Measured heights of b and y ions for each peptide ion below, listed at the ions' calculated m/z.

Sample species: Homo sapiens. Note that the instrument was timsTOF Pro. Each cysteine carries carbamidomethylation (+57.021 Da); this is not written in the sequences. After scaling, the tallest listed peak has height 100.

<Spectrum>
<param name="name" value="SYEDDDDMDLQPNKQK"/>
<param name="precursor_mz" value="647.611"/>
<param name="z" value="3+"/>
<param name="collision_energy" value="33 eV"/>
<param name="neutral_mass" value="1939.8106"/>
<mz>970.532 845.865 781.344 608.803 742.421 428.256 614.362 1331.626 855.505 840.253</mz>
<intensity>100 89 82 78 62 56 50 32 30 18</intensity>
<assignment>"y8" "y14 2+" "y13 2+" "y10 2+" "y6" "y7 2+" "y5" "y11" "y7" "b7"</assignment>
</Spectrum>

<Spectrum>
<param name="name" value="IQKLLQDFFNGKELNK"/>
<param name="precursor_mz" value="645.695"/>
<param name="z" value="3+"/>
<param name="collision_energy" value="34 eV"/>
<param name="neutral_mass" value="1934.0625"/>
<mz>242.150 344.703 783.420 374.240 894.986 847.467 802.442 949.510 370.245 688.399 726.878 503.282 839.499 1096.579</mz>
<intensity>100 82 77 57 50 48 46 45 43 38 33 26 25 24</intensity>
<assignment>"b2" "y6 2+" "y13 2+" "y3" "b15 2+" "y14 2+" "y7" "y8" "b3" "y6" "y12 2+" "y4" "b7" "y9"</assignment>
</Spectrum>

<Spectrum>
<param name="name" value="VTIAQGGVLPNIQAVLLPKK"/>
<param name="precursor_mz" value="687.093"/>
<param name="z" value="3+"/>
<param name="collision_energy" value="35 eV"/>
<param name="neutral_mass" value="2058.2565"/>
<mz>726.414 485.345 610.890 773.988 697.497 627.346 667.432 745.477 1123.720 372.261 275.208 896.593 314.207 598.429 839.499 768.534 1050.594 1220.772 1333.857</mz>
<intensity>100 93 88 78 77 76 65 63 62 59 55 55 52 52 49 33 30 27 20</intensity>
<assignment>"b8" "y4" "y11 2+" "y15 2+" "y6" "b7" "y12 2+" "y14 2+" "y10" "y3" "y2" "y8" "b3" "y5" "b9" "y7" "b11" "y11" "y12"</assignment>
</Spectrum>

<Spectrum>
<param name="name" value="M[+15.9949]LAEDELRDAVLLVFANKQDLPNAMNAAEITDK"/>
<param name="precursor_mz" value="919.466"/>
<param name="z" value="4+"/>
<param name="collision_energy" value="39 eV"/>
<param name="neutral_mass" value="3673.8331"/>
<mz>580.766 1046.012 545.248 1144.583 1201.125 637.806 630.300 861.431 792.919 1160.525 1095.547 686.842 936.960 972.478 676.351 476.271 992.472 1063.509 747.388 431.219 1274.604 605.314 1372.678 743.385 1258.165 1177.552 461.206</mz>
<intensity>100 86 75 74 72 70 61 60 60 56 55 53 52 51 51 49 48 47 42 41 41 37 36 32 28 27 14</intensity>
<assignment>"b10 2+" "y19 2+" "b9 2+" "b20 2+" "b21 2+" "y12 2+" "b11 2+" "y8" "b14 2+" "b10" "y20 2+" "b12 2+" "y17 2+" "y18 2+" "y6" "y4" "y9" "y10" "y7" "y8 2+" "y12" "y5" "b12" "b13 2+" "y23 2+" "y11" "b4"</assignment>
</Spectrum>

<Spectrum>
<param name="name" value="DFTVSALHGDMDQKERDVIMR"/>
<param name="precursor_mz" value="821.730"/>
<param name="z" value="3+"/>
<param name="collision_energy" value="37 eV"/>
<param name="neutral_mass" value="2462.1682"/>
<mz>734.372 796.880 865.409 364.150 1000.986 587.822 1101.044 550.251 921.951 1050.520 710.855 871.431 518.312</mz>
<intensity>100 96 87 84 77 75 63 60 56 53 47 42 26</intensity>
<assignment>"b7" "y13 2+" "y14 2+" "b3" "y17 2+" "y9 2+" "y19 2+" "b5" "y15 2+" "y18 2+" "y11 2+" "b8" "y4"</assignment>
</Spectrum>

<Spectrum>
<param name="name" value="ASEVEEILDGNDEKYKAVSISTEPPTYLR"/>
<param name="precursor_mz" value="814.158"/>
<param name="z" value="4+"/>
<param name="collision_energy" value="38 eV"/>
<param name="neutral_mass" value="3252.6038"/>
<mz>1039.500 288.119 1254.603 995.984 325.187 946.450 758.357 373.713 746.420 1063.542 991.533 645.273 387.187 649.367 875.462</mz>
<intensity>100 84 83 73 70 70 67 62 59 59 52 48 48 16 9</intensity>
<assignment>"b19 2+" "b3" "b23 2+" "b18 2+" "y5 2+" "b17 2+" "b7" "y6 2+" "y6" "y9" "y17 2+" "b6" "b4" "y5" "y7"</assignment>
</Spectrum>

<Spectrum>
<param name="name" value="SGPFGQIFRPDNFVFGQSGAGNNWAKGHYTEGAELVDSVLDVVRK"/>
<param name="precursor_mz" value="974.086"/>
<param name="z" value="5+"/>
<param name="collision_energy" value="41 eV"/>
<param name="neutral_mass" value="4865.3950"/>
<mz>732.357 991.481 781.891 729.462 402.282 544.288 990.516 828.530 834.414 1129.658 574.262 1499.843 616.378 687.346 1702.355</mz>
<intensity>100 77 62 62 46 43 41 40 30 29 27 27 25 20 5</intensity>
<assignment>"b13 2+" "b18 2+" "b14 2+" "y6" "y3" "b10 2+" "b9" "y7" "b8" "y10" "b6" "y14" "y5" "b7" "y32 2+"</assignment>
</Spectrum>

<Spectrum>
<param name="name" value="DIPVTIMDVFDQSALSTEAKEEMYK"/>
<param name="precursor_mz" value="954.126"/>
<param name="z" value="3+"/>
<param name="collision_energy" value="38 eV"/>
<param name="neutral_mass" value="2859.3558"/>
<mz>310.176 326.171 425.239 1168.045 988.469 770.412 898.434 1045.983 639.371 1328.640 1111.503 1316.630 938.935 1210.581 1218.569 827.397 1215.556 1027.476</mz>
<intensity>100 99 71 66 54 44 44 41 37 37 36 35 28 28 27 18 18 15</intensity>
<assignment>"y2" "b3" "b4" "y20 2+" "y17 2+" "b7" "y7" "y18 2+" "b6" "y11" "y19 2+" "y23 2+" "y16 2+" "b22 2+" "y21 2+" "y6" "y10" "y8"</assignment>
</Spectrum>